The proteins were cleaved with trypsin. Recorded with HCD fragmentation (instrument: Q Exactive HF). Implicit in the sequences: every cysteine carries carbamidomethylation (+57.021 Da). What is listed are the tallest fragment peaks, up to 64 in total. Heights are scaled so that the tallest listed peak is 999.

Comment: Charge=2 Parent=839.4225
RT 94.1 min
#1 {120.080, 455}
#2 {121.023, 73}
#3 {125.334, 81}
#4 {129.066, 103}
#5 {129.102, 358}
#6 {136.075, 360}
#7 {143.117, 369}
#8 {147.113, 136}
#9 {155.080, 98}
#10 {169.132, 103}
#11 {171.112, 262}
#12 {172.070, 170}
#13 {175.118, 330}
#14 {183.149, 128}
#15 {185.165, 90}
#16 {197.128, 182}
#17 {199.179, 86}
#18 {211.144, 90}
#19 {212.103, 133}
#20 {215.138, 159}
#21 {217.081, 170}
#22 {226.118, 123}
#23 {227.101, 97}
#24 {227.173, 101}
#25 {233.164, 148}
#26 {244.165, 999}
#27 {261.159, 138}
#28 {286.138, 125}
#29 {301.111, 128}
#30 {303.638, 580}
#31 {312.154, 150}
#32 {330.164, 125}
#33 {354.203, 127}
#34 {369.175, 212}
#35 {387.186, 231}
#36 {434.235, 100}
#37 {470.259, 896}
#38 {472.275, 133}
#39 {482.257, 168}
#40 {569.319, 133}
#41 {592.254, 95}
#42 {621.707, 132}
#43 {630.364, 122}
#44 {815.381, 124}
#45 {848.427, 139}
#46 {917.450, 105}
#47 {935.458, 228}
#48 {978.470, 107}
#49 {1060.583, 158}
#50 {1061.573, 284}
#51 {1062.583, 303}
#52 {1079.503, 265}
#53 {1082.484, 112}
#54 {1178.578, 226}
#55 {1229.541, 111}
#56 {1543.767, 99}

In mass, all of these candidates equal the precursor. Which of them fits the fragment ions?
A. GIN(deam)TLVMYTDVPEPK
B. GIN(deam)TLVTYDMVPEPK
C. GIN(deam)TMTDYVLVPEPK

B fits best. Matched b and y ion counts: 9 for A, 11 for B and 7 for C.

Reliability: 99%
Assigned peaks:
y1-H2O+ 129.10
Imm-Y 136.08
a2+ 143.12
y1+ 147.11
int VP-CO 169.13
b2+ 171.11
int VP 197.13
int TL 215.14
int N(deam)T 217.08
int PE 227.10
y2+ 244.17
b3+ 286.14
int IN(deam)T-H2O 312.15
int IN(deam)T 330.16
b4-H2O+ 369.18
b4+ 387.19
y4+ 470.26
b5-H2O+ 482.26
y5+ 569.32
y7+ 815.38
b9+ 978.47
y9+ 1079.50
y10+ 1178.58